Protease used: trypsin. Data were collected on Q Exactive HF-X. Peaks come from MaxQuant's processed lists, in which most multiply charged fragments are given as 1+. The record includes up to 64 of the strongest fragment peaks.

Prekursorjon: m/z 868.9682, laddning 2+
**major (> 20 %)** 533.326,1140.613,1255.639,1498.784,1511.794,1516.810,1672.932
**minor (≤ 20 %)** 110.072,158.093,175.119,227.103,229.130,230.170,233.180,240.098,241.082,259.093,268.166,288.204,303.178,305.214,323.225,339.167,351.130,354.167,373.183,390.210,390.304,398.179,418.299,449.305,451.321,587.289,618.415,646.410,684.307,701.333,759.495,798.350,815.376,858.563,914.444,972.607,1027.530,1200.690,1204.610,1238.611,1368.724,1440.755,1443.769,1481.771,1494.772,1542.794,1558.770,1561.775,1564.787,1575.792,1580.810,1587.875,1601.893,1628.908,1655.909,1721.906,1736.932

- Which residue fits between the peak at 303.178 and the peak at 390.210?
  The gap equals 87.032 and corresponds to serine (S), which has a residue mass of 87.032.

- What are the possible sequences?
  [TMTpro]-IDILVNNGGM[Oxidation]SQR, probability 99%

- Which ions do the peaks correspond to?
  158.093 y(1)-NH3 | 175.119 y(1) | 303.178 y(2) | 305.214 cleaved tag | 373.183 y(3)-NH3 | 390.210 y(3) | 390.304 a(1) | 418.299 b(1) | 533.326 b(2) | 587.289 y(6)-CH4SO | 618.415 a(3) | 646.410 b(3) | 701.333 y(7)-CH4SO | 759.495 b(4) | 815.376 y(8)-CH4SO | 858.563 b(5) | 914.444 y(9)-CH4SO | 972.607 b(6) | 1027.530 y(10)-CH4SO | 1140.613 y(11)-CH4SO | 1200.690 b(9) | 1204.610 y(11) | 1255.639 y(12)-CH4SO | 1736.932 p